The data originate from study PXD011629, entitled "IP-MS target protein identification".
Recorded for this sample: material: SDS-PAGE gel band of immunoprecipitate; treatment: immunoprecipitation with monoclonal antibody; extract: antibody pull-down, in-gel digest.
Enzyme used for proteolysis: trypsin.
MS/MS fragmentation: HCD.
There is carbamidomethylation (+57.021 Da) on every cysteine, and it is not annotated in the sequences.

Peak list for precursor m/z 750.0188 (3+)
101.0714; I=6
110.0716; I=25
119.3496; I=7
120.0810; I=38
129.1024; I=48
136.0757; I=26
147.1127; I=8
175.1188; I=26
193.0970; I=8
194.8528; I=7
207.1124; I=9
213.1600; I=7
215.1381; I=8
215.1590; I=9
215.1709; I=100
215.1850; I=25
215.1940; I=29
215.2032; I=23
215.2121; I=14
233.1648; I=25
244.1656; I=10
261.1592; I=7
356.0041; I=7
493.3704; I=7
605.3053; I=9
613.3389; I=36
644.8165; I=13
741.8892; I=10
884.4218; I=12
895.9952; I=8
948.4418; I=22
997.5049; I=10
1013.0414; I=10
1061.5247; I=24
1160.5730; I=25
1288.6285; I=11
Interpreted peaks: 147.1127 = y1, 605.3053 = y5, 948.4418 = y8, 1061.5247 = y9, 261.1592 = b2, 129.1024 = y1-H2O, 233.1648 = a2, 110.0716 = immonium H, 120.0810 = immonium F, 136.0757 = immonium Y
Top candidate: LFAANYM[Oxidation]M[Oxidation]NVIEVDSAHYK, 90%
PTMs: oxidation on M7 and oxidation on M8; Precursor mass error: +0.2 ppm; Taxon: Homo sapiens; Order taken from the database: L1-F2, A3-V10, E12-D14, S15-Y18